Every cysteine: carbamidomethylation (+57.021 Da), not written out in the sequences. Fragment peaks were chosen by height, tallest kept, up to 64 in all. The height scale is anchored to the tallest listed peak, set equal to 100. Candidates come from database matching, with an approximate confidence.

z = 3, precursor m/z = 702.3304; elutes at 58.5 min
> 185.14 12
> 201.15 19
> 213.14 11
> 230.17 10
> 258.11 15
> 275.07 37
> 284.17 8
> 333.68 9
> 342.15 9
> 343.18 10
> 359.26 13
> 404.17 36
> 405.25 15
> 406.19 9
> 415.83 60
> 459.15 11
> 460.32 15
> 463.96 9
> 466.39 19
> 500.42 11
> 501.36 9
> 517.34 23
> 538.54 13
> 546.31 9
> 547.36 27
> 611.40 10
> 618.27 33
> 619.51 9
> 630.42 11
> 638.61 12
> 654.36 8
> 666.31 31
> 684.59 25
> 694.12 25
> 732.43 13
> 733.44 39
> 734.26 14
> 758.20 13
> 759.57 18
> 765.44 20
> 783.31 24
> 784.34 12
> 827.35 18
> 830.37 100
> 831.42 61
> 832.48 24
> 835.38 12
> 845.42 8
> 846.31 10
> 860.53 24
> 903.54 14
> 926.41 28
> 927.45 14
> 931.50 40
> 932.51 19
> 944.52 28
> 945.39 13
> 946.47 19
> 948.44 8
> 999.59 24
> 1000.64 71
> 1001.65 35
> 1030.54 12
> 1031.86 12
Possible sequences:
#1 AEIHCFSVMVTPDASTPSR (confidence 99%)
Modified residues: only the fixed ones
Monoisotopic mass: 2103.9718 Da
Backbone bonds with an ion: 12 of 18
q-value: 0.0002
Organism: Mus musculus
Measured neutral mass: 2103.969 Da
Fragment assignments:
y3	359.26
y4	460.32
y5	547.36
y6	618.27
y7	733.44
y8	830.37
y8²⁺	415.83
y9	931.50
y9²⁺	466.39
y10	1030.54
b2	201.15
b5	611.40
b7	845.42
b8	944.52
b9²⁺	538.54
b11²⁺	638.61
y7+i	734.26
y8+i	831.42
y9+i	932.51
b8+i	945.39

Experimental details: The sample is from Mus musculus. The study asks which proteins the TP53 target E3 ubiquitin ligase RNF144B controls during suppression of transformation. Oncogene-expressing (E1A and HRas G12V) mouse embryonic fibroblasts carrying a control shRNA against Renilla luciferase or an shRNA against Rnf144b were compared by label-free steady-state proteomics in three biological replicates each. For digestion, trypsin was used. Data were collected with HCD fragmentation on Orbitrap Eclipse. The fragment scans are low resolution (about ±0.5 m/z).